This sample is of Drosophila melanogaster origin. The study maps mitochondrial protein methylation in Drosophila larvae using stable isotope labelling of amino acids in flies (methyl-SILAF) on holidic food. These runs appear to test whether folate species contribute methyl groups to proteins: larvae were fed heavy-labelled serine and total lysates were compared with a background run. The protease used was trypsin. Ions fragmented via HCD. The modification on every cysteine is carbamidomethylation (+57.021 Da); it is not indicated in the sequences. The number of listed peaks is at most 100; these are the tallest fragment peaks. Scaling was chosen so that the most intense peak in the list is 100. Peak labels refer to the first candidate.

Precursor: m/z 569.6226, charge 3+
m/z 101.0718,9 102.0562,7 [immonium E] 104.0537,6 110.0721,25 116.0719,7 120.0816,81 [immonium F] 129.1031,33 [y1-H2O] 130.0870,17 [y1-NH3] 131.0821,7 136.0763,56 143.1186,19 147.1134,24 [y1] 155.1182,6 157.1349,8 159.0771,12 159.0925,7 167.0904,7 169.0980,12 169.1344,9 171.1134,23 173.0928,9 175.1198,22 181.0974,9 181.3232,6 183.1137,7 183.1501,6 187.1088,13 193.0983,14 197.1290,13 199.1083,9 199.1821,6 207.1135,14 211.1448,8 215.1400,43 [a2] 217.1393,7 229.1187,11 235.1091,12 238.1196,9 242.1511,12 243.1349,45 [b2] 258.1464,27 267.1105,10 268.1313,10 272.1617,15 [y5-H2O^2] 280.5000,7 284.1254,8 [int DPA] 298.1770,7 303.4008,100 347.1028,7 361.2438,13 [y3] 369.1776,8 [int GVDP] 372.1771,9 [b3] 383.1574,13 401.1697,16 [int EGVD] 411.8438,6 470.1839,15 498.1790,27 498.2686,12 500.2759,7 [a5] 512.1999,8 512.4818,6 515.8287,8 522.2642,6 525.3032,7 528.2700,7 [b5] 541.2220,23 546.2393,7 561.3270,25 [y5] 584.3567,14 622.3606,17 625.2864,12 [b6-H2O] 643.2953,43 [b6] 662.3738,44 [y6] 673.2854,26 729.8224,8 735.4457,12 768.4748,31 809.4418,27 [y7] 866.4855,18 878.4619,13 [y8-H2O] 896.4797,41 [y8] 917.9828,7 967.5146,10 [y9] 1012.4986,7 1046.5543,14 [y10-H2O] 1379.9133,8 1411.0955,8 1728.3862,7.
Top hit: LEEGVDPASFTAETLK
Chance of being right: 99%
Modifications: none
Theoretical neutral mass: 1705.8410 Da
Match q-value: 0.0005
Protein: Medium-chain acyl-CoA ligase ACSF2, mitochondrial (Acsf2, Q9VMR6)
Observed mass: 1705.846 Da